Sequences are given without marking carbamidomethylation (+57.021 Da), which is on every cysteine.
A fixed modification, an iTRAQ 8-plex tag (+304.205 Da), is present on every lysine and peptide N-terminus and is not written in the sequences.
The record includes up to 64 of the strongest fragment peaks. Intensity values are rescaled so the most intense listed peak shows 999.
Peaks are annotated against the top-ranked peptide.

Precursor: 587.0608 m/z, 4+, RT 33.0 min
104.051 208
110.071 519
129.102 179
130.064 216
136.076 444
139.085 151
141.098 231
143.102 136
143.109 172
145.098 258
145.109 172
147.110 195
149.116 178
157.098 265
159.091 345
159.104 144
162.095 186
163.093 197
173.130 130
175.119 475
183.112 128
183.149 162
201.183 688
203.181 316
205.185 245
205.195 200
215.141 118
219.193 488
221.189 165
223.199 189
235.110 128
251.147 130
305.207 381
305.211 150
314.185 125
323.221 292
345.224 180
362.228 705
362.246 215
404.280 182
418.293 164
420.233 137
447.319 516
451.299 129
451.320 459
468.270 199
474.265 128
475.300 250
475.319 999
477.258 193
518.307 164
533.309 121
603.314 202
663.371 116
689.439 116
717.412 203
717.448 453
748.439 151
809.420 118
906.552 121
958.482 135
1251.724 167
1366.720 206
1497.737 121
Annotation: {"y(1)": 175.119, "y(3)": 345.224, "y(4)": 474.265, "y(5)": 906.552, "y(6)++": 518.307, "y(9)": 1366.720, "y(10)": 1497.737, "b(1)": 362.228, "b(2)": 475.319, "b(4)": 717.448, "a(2)": 447.319, "immonium M": 104.051, "tag ion": 305.211}
Peptide call: GLLEMMDTDEKEGLR (99%)
PTMs: only the fixed ones
Explained intensity: 28%
Backbone bonds with an ion: 10 of 14
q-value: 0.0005
Protein: SAM domain-containing protein (PPFIBP1, A0ABI7XI43)
Species: Felis catus
Measured neutral mass: 2344.214 Da
Stretches of unproven order: L3-E4, D7-D9, G13-L14

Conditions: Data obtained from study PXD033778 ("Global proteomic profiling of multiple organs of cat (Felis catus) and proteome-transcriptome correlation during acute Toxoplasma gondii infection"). Sample: Felis catus. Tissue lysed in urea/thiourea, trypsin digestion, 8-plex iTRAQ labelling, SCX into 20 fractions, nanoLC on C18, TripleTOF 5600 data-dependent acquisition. Recorded for this sample: time: 7 days post-infection. Proteins were subjected to digestion with trypsin. For these measurements the instrument was TripleTOF 5600.